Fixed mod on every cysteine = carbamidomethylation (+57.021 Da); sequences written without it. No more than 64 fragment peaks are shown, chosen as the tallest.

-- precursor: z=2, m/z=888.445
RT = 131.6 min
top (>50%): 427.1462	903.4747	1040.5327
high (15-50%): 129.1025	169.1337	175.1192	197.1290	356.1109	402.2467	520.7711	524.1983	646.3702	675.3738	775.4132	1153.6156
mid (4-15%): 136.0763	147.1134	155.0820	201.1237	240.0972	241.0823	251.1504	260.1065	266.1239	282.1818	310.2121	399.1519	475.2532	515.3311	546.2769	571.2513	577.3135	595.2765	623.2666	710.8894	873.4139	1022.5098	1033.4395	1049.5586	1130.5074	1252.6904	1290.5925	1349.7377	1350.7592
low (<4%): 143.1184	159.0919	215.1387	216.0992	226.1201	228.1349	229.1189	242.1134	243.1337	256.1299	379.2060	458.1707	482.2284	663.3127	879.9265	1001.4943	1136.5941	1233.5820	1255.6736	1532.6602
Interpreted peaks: PV-CO internal (169.1337); y1 (175.1192); PV internal (197.1290); IGG internal (228.1349); b2 (241.0823); IH internal (251.1504); HQ internal (266.1239); PVI internal (310.2121); b3 (356.1109); a4 (399.1519); y4 (402.2467); b4 (427.1462); y5 (515.3311); y9^2+ (520.7711); b5 (524.1983); y10^2+ (577.3135); a6 (595.2765); b6 (623.2666); y6 (646.3702); y12^2+ (675.3738); y13^2+ (710.8894); y7 (775.4132); b8 (873.4139); precursor-NH3^2+ (879.9265); y8 (903.4747); y9 (1040.5327); b10 (1130.5074); y10-NH3 (1136.5941); y10 (1153.6156); y11 (1252.6904); y12 (1349.7377)
Peptide: [-17.0265]-QEDAPVIHQEMIGGLR - secure, 99%
Elemental formula: C76H122N22O25S | Explained intensity: 81% | Source protein: Complement C3 (C3, P01024) | Location: 1119-1134 | Species: Homo sapiens | Precursor neutral mass: 1774.875 Da

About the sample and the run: The sample derives from Homo sapiens. Recorded for this sample: material: colon mucosa biopsy (sigmoid); clinical group: ulcerative colitis (non-inflamed tissue); method: nanoLC C18, Q Exactive Plus, positive DDA, label-free. Method used for fragmentation: HCD.